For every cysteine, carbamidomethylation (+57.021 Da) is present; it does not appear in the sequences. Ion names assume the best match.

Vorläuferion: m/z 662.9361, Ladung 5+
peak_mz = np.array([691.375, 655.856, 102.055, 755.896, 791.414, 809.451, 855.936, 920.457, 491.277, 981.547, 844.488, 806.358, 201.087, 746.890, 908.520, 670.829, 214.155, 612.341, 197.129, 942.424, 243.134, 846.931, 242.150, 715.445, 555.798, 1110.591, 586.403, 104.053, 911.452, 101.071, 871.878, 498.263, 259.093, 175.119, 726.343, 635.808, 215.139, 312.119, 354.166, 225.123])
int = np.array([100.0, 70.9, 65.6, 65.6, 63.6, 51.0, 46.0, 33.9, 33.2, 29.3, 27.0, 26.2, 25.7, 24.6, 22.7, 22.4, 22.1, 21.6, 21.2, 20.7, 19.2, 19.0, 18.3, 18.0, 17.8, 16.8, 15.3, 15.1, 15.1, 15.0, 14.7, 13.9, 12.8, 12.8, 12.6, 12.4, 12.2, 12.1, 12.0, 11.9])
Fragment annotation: 691.38 -> y12++, 655.86 -> y11++, 102.06 -> Imm-E, 755.90 -> y13++, 791.41 -> y14++, 855.94 -> y15++, 920.46 -> y16++, 491.28 -> y8++, 981.55 -> y8, 844.49 -> y7, 201.09 -> internal EA, 746.89 -> y13-H2O++, 670.83 -> b12-H2O++, 214.16 -> a2, 612.34 -> y10++, 942.42 -> b8-NH3, 243.13 -> internal LE, 846.93 -> y15-H2O++, 242.15 -> b2, 715.45 -> y6, 555.80 -> y9++, 1110.59 -> y9, 586.40 -> y5, 104.05 -> Imm-M, 911.45 -> y16-H2O++, 101.07 -> a1, 259.09 -> internal EE, 175.12 -> y1, 635.81 -> b11-NH3++, 215.14 -> internal LE-CO, 354.17 -> b3-NH3, 225.12 -> b2-NH3
Proposed peptides: {"QLEAEKMELQSALEEAEASLEHEEGKILR": 0.99}
Formula: C140H232N38O52S; Theoretical neutral mass: 3309.6399 Da; Precursor error: +1.3 ppm; Share of listed intensity explained: 84%; Backbone bonds with an ion: 14 of 28; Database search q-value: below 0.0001; Protein's organism: Homo sapiens; Order taken from the database: Q1-L2, E3-L13, G25-L28

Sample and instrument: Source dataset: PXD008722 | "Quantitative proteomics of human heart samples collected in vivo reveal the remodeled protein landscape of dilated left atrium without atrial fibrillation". Sample source (organism): Homo sapiens. Sample details: material: right atrium biopsy; clinical group: mitral valve regurgitation; fraction: 5. Proteins were cut into peptides with trypsin. Mass spectrometer: Q Exactive. Fragmentation method: HCD.